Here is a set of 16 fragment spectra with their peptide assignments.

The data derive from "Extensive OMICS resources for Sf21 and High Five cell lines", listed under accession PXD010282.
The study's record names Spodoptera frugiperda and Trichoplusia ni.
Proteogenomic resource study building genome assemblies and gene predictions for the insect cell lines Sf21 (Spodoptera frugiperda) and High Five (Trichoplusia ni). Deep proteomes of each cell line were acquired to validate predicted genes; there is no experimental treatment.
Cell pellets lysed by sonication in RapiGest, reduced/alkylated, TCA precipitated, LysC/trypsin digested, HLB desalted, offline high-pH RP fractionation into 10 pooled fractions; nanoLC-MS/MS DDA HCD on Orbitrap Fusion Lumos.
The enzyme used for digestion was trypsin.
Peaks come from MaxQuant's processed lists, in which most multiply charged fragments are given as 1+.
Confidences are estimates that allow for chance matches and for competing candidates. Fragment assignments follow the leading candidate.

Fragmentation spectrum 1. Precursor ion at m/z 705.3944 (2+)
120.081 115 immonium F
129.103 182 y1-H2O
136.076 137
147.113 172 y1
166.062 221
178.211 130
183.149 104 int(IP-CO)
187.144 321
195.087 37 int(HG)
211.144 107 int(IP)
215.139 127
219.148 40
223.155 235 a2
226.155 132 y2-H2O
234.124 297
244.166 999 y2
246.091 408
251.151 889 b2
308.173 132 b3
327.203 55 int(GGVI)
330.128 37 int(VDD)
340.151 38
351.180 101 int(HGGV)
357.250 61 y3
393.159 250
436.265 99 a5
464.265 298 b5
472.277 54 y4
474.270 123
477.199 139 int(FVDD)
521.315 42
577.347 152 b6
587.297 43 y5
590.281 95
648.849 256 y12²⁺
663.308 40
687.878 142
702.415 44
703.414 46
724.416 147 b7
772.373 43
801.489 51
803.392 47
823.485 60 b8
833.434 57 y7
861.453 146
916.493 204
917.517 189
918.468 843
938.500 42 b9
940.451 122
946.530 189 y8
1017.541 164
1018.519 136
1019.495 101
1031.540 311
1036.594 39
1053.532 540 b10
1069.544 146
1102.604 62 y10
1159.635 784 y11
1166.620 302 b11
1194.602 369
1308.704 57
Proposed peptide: LHGGVIFVDDIPK
Confidence in the match: almost certain, 99%

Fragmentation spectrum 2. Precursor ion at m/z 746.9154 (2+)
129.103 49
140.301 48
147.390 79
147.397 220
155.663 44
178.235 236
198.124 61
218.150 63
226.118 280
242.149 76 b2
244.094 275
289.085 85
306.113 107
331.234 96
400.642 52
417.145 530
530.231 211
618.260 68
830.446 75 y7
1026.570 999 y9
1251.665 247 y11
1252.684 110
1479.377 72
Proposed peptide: LQPQPVVTNNNIR
Confidence in the match: highly likely, 90%

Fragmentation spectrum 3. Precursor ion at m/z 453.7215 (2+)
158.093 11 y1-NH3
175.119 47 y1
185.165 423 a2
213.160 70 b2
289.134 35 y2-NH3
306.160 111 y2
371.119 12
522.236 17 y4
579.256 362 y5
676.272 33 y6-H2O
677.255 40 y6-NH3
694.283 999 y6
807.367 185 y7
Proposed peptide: VIDGSEMR
Confidence in the match: almost certain, 99%

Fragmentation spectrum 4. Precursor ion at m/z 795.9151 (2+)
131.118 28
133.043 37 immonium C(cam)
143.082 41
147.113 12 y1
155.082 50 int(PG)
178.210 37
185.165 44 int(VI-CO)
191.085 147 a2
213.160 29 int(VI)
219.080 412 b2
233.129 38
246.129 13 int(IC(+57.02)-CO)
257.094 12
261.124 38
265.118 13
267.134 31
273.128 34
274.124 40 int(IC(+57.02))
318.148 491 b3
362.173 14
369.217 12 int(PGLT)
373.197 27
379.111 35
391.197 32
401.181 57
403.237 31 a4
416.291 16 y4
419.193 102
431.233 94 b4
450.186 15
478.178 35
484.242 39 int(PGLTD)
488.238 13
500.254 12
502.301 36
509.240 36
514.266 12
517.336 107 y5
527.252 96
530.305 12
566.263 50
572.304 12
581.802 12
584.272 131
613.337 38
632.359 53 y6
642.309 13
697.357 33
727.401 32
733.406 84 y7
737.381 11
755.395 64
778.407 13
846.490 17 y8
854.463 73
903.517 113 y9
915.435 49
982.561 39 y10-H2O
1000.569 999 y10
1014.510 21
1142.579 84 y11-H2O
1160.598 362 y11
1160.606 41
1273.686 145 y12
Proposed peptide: SMVIC(+57.02)PGLTDTGLVK
Confidence in the match: almost certain, 99%

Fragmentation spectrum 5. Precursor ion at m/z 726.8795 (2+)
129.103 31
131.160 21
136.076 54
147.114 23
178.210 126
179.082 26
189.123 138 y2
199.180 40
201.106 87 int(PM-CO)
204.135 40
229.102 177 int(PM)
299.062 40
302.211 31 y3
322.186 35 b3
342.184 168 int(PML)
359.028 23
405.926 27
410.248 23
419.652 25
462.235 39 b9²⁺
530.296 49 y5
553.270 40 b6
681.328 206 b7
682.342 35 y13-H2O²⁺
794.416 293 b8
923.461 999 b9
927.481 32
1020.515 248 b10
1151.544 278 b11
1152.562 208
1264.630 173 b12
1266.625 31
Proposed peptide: ALHSSGQLEPMLIG
Confidence in the match: almost certain, 99%

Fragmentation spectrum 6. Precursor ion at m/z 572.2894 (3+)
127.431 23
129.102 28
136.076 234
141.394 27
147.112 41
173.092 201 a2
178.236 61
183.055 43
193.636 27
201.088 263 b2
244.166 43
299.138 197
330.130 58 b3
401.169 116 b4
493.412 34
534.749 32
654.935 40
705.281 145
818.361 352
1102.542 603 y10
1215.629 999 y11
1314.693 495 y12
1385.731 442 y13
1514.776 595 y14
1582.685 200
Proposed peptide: AEEAVIGTRPGC(+57.02)TTPR
Confidence in the match: highly likely, 90%

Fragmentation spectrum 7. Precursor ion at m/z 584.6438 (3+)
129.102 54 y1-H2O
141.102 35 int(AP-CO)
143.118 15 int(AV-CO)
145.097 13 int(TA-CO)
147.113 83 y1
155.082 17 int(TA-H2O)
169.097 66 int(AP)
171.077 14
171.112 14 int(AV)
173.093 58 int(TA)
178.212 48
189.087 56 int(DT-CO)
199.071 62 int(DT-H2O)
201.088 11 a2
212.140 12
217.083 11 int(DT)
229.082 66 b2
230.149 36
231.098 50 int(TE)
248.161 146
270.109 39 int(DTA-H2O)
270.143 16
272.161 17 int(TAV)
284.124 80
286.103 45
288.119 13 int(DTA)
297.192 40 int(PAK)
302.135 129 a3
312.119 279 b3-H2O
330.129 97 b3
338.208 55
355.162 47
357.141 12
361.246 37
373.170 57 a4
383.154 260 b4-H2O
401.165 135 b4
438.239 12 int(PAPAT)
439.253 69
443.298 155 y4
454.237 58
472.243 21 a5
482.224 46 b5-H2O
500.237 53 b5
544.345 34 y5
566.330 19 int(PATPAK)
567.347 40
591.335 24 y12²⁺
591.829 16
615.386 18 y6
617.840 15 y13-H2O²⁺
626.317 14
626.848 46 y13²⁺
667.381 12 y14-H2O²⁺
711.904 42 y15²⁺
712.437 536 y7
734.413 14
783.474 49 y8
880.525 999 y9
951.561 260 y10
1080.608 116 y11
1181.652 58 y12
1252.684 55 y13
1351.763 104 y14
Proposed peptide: (+42.01)-ADTAVATEAPAPATPAKK
Confidence in the match: almost certain, 99%

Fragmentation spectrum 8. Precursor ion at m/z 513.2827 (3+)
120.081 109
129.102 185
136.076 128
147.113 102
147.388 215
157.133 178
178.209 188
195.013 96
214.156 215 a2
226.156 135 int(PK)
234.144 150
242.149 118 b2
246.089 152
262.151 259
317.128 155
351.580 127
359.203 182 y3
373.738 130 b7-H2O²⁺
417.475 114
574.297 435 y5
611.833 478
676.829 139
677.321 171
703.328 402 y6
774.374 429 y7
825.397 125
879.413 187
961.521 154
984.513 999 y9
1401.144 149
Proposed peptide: QLSPKPLAESQSPR
Confidence in the match: highly likely, 90%

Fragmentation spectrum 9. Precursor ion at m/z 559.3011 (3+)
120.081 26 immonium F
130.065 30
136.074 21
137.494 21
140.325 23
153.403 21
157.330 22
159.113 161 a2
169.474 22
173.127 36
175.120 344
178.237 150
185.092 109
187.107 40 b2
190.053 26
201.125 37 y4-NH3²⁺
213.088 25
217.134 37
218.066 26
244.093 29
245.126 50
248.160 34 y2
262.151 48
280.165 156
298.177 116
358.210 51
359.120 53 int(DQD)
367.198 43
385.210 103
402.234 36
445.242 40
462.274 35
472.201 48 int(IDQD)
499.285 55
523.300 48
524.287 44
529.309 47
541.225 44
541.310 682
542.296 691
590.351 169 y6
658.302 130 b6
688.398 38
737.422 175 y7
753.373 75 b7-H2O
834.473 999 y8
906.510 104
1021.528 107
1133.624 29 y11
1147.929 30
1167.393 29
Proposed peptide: SVIDQDLAPFATGITK
Confidence in the match: highly likely, 90%

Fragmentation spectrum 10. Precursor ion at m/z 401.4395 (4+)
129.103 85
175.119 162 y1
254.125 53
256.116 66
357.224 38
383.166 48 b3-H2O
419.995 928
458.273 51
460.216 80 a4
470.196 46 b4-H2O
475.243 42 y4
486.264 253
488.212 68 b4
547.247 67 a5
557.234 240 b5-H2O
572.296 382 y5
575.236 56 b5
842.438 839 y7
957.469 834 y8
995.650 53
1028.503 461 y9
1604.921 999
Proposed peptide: ERDSSADNRPGGWR
Confidence in the match: almost certain, 99%

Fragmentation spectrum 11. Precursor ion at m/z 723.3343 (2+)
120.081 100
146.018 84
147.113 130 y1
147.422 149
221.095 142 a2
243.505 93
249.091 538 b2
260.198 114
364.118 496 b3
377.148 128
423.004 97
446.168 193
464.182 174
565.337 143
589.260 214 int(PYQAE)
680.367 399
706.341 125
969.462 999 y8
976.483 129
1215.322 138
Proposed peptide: M(+15.99)TDLPYQAEYAK
Confidence in the match: highly likely, 90%

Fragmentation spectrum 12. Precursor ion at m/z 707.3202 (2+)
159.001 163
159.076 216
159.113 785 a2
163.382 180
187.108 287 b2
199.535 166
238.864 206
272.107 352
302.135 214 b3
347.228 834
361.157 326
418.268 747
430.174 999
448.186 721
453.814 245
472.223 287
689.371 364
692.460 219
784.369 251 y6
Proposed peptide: SVDAEQVNNYM(+15.99)K
Confidence in the match: highly likely, 90%

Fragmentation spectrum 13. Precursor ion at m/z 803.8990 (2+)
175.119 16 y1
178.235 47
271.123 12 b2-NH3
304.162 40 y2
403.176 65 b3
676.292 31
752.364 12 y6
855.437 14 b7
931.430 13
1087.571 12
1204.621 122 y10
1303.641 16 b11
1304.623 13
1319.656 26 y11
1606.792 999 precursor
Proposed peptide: MRDPLIEVYGEER
Confidence in the match: highly likely, 90%

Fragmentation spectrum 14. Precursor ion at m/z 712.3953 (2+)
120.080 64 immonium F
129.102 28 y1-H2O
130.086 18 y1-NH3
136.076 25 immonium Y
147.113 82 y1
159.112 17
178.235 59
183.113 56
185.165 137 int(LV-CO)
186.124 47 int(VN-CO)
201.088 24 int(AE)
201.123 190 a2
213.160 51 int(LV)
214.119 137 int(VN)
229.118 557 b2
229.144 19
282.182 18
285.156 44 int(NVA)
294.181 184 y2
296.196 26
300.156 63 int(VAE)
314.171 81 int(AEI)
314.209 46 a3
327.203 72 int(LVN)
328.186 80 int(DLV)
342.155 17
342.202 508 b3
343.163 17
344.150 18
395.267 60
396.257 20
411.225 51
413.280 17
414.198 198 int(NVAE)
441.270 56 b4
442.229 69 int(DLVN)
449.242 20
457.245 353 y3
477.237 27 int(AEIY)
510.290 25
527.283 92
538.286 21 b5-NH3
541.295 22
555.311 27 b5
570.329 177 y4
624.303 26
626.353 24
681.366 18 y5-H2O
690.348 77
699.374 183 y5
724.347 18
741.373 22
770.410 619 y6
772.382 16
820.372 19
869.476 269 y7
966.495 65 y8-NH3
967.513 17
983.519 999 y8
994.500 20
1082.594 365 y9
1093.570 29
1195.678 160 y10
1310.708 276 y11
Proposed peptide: IDLVNVAEIYFK
Confidence in the match: almost certain, 99%

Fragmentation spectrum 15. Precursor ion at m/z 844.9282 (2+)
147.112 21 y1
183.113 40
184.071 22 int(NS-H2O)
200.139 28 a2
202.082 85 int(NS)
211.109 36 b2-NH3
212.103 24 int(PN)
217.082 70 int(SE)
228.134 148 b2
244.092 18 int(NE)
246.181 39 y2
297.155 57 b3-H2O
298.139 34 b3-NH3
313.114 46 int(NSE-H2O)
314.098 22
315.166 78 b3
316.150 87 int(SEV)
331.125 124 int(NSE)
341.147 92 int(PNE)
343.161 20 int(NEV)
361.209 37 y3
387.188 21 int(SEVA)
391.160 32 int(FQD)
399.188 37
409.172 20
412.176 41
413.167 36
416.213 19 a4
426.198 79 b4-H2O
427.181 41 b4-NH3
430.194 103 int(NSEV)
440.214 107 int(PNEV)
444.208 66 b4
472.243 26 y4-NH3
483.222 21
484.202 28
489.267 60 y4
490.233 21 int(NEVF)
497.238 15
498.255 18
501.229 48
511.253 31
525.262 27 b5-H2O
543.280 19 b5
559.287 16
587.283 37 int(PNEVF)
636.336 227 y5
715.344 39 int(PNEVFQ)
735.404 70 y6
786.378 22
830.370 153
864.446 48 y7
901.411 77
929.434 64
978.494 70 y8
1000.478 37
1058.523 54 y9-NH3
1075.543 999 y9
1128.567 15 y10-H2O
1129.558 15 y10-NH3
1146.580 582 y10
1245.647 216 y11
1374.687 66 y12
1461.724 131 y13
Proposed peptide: INSEVAPNEVFQDVK
Confidence in the match: almost certain, 99%

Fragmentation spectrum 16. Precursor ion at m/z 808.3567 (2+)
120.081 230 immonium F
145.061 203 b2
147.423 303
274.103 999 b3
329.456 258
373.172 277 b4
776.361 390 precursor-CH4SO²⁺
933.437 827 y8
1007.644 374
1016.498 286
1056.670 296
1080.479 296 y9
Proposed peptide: SGEVYM(+15.99)HASQFTDK
Confidence in the match: highly likely, 90%